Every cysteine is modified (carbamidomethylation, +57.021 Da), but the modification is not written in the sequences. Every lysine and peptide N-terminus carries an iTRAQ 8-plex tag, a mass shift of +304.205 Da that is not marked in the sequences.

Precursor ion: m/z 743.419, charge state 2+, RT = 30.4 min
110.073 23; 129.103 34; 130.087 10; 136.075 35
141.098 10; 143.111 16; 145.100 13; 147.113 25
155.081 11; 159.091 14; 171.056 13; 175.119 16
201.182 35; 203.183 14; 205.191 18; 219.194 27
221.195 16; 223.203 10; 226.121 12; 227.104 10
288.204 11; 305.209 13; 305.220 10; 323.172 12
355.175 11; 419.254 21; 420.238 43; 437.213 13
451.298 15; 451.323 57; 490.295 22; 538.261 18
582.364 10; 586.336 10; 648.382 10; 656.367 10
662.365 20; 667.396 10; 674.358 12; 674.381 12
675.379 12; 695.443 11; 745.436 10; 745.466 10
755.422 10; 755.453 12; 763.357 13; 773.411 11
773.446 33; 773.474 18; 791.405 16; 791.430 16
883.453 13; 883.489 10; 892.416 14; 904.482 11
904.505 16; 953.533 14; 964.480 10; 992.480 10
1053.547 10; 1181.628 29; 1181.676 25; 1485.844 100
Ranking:
#1 DIEEIMK, 45%
#2 DLEELMK, 45%
Leucine and isoleucine cannot be told apart here.
Measured neutral mass: 1484.823 Da
What each peak is (best match):
451.323: y1 +K
582.364: y2 +M
695.443: y3 +I
953.533: y5 +EE
420.238: b1 +D
662.365: b3 +IE
791.405: b4 +E
904.482: b5 +I
773.411: b4-H2O
1485.844: precursor

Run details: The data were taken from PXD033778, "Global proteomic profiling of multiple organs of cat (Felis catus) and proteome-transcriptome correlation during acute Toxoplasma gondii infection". Sample source (organism): Felis catus. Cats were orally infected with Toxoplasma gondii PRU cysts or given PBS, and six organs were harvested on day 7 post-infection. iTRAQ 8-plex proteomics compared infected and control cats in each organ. Conditions of this sample: time: 7 days post-infection. Protein digestion was performed with trypsin. Analysis was carried out on TripleTOF 5600.